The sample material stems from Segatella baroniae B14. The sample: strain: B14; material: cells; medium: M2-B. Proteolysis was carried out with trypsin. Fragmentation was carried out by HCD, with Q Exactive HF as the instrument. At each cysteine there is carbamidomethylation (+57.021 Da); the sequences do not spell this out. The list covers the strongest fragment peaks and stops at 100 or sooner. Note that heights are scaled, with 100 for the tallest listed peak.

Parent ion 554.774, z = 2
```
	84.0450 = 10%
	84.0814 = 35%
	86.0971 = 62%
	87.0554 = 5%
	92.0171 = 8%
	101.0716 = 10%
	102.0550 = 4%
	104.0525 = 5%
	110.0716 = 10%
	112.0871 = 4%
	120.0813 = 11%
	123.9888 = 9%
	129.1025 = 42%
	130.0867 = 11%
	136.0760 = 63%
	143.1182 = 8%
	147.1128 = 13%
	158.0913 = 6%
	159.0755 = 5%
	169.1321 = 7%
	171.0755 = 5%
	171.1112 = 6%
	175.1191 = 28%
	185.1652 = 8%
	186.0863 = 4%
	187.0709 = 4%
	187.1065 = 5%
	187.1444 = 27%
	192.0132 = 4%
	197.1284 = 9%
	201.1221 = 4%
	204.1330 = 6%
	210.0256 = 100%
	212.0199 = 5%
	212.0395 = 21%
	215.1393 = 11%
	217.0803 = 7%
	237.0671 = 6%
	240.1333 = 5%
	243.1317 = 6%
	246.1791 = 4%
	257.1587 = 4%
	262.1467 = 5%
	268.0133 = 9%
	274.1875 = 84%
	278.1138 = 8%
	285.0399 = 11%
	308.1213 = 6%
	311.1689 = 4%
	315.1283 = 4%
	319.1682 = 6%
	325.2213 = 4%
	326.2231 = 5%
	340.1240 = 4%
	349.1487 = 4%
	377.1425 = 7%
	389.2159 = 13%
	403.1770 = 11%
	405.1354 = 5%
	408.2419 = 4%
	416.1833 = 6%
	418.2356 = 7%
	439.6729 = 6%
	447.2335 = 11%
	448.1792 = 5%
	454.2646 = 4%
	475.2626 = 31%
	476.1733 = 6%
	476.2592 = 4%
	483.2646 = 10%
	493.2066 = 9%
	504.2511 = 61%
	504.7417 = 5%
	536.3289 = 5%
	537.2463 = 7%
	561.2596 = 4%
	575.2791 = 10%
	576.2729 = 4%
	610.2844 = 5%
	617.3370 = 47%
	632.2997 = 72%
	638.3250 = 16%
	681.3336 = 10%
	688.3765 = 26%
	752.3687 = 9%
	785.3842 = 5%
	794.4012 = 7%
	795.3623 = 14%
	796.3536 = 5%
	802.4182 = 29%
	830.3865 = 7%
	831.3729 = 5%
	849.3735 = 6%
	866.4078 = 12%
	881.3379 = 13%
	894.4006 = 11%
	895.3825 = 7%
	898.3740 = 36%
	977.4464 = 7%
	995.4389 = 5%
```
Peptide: [+27.9949]-LTNNYGGVSR [low] or LT[+27.9949]NNYGGVSR [very low]
Observed mass: 1107.533 Da
Peak identities for the first candidate: 175.1191 y1; 262.1467 y2; 418.2356 y4; 475.2626 y5; 638.3250 y6; 752.3687 y7; 866.4078 y8; 243.1317 b2; 158.0913 y1-NH3; 849.3735 y8-NH3; 215.1393 a2; 86.0971 L/I immonium; 87.0554 N immonium; 112.0871 R-NH3 immonium; 136.0760 Y immonium